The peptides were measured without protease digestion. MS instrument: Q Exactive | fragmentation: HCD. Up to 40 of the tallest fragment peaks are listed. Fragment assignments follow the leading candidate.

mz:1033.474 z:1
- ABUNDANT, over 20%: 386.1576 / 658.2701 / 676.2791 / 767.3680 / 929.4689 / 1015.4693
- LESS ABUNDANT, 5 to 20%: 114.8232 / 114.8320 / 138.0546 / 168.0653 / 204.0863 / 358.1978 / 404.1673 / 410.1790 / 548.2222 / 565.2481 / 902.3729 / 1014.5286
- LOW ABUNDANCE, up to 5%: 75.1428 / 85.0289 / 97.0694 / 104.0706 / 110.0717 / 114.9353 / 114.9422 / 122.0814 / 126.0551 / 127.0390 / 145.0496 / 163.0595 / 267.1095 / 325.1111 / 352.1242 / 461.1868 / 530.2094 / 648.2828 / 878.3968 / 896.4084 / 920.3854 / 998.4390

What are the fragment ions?
ion	m/z
b6	676.2791
y7	767.3680
b6-18	658.2701
p-18	1015.4693
b8	902.3729
internal HGSQ	410.1790
b5	548.2222
b3	404.1673
y3	358.1978
a6	648.2828
y8	896.4084
H immonium	110.0717
b4	461.1868
b5-18	530.2094
b2	267.1095
y8-18	878.3968

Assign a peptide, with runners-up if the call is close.
HEHGSQPEL - 0.99

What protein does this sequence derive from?
Gem-associated protein 5 (GEMIN5, Q8TEQ6), residues 588 to 596.

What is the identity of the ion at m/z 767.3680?
What appears at m/z 767.3680 is y7, namely the last 7 residues (HGSQPEL), charge 1+.